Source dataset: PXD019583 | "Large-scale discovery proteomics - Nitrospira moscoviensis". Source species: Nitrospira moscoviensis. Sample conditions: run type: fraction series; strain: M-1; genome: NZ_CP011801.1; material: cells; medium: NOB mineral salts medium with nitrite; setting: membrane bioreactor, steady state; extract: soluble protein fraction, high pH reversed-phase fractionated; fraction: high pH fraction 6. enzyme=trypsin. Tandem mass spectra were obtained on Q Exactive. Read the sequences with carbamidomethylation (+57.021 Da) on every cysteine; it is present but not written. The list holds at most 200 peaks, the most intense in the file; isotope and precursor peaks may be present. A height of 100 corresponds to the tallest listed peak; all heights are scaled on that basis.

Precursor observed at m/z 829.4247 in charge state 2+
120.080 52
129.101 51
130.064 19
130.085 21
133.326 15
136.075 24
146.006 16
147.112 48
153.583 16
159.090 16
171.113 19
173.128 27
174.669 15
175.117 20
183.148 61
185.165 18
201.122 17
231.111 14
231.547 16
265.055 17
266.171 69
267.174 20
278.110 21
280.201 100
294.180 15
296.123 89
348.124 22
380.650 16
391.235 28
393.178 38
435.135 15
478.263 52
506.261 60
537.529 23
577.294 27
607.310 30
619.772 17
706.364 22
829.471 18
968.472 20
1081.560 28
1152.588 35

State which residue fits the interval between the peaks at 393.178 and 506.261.
A difference of 113.083 is observed; it matches leucine or isoleucine (L/I), residue mass 113.084.

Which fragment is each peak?
y1 +K: 147.112
y3 +ML: 391.235
y5 +TD: 607.310
y8 +DFV: 968.472
y9 +L: 1081.560
b3 +(-17.03)-QSP: 296.123
b4 +P: 393.178
b5 +I: 506.261
b6 +A: 577.294
b11: 1152.588
y1-18: 129.101
y1-17: 130.085
b3-18: 278.110
a5: 478.263
internal VT-28: 173.128
internal VT: 201.122
imm F: 120.080

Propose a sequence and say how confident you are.
1. (-17.03)-QSPPIALDFVTDMLK [99%]

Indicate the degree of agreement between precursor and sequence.
Error -5.1 ppm vs. calculated m/z 829.4289.

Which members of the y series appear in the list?
y1, y3, y5, y8 and y9.